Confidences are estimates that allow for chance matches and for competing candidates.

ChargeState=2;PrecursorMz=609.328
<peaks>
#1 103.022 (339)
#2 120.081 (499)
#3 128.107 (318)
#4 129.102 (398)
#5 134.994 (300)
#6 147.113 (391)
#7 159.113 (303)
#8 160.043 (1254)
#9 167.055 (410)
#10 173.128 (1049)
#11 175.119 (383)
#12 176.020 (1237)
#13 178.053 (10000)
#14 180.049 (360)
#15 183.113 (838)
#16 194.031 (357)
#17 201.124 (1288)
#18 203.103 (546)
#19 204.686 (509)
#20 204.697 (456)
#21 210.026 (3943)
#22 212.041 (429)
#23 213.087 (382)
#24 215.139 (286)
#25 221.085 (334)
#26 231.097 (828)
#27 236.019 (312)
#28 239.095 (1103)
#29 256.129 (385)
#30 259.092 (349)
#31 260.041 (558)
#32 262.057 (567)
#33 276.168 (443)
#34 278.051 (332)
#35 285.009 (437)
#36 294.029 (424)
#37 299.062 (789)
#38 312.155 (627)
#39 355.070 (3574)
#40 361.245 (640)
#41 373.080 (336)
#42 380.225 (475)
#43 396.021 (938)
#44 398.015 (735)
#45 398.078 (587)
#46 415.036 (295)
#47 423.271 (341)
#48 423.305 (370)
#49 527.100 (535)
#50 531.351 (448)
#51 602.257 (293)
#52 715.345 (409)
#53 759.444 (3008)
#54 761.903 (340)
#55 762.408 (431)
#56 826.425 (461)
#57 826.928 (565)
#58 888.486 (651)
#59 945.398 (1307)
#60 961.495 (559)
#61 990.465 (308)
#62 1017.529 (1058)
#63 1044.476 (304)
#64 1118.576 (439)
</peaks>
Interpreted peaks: y1 +K 147.113 | y3 +TL 361.245 | y5 +GI 531.351 | y7 +PM 759.444 | y7²⁺ 380.225 | y8 +E 888.486 | y9 +E 1017.529 | y10 +T 1118.576 | b2 +VT 201.124 | y1-H2O 129.102 | b2-H2O 183.113 | b3-H2O 312.155 | a2 173.128
Rank 1: VTEEPMGITLK [near certain]
Matched intensity: 21% | Cleavages seen: 7 of 10 | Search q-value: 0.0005 | Protein match: 55 kDa erythrocyte membrane protein (MPP1, Q00013) | Residues: 77-87 | Order not fixed by the main ion series: P5-M6, G7-I8, T9-L10

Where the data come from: Sample: Homo sapiens. Experimental condition: strain: NB4; material: cells; extract: neutravidin pulldown of biotinylated proteins; method: BioID, label-free DDA, Q Exactive HF-X. The proteins underwent trypsin digestion. Fragmentation technique: HCD.